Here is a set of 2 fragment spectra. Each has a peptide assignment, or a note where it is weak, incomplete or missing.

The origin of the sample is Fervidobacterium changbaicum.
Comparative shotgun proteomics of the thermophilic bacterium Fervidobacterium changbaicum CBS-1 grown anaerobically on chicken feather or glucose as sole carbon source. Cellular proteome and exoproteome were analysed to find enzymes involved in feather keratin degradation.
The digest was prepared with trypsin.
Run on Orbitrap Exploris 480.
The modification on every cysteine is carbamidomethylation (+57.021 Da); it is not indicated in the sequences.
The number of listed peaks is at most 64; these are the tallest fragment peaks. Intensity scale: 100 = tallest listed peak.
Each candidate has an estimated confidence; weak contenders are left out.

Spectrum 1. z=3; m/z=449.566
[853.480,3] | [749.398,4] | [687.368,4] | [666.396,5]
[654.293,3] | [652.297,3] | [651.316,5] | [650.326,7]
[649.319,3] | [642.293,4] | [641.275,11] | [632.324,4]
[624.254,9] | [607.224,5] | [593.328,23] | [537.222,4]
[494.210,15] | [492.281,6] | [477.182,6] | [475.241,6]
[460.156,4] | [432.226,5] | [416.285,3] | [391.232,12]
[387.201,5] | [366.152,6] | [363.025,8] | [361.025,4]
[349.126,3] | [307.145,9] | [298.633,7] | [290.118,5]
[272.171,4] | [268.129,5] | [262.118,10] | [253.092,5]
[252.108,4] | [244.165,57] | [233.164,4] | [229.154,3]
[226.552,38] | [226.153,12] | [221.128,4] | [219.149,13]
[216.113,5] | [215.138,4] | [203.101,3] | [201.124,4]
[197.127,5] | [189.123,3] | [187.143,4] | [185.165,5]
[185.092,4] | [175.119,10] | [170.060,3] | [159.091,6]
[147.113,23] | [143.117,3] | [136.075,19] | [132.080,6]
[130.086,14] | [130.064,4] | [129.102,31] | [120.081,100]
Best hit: NNHQFLTTFPK
Confidence: near certain
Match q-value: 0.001; From protein: Type I glutamate--ammonia ligase (glnA, A0ABX5QTI6); Protein positions: 414-424
Peak assignments:
147.113 → y1
244.165 → y2
391.232 → y3
492.281 → y4
593.328 → y5
853.480 → y7
366.152 → b3
494.210 → b4
641.275 → b5
129.102 → y1-H2O
130.086 → y1-NH3
226.153 → y2-H2O
349.126 → b3-NH3
477.182 → b4-NH3
624.254 → b5-NH3
185.092 → internal TT-H2O
187.143 → internal LT-CO
197.127 → internal LT-H2O
203.101 → internal TT
215.138 → internal LT
252.108 → internal NH
120.081 → imm F

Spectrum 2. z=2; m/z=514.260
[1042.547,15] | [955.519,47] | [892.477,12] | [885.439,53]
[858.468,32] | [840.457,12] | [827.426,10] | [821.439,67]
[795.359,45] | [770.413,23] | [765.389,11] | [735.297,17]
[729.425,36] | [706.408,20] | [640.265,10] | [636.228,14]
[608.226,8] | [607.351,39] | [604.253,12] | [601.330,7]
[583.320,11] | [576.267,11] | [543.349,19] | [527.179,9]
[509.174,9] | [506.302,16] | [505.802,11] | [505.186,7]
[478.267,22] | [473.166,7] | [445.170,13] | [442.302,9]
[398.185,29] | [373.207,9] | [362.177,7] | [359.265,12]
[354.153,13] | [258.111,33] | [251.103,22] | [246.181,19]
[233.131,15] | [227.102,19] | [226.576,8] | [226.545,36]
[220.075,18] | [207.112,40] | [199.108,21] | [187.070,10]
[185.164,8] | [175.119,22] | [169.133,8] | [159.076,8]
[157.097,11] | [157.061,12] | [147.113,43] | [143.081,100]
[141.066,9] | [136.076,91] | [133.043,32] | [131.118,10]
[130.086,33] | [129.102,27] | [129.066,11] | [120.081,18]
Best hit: AADYTM[+15.9949]LVK
Confidence: toss-up
Also possible: AADYTM[+15.9949]IVK (toss-up)
I/L variants: identical fragment masses.
Peak assignments under the best match:
147.113 → y1
246.181 → y2
359.265 → y3
506.302 → y4
607.351 → y5
770.413 → y6
885.439 → y7
143.081 → b2
258.111 → b3
129.102 → y1-H2O
130.086 → y1-NH3
442.302 → y4-CH4SO
543.349 → y5-CH4SO
821.439 → y7-CH4SO
892.477 → y8-CH4SO
362.177 → internal TM[+15.9949]L
527.179 → internal DYTM[+15.9949]
136.076 → imm Y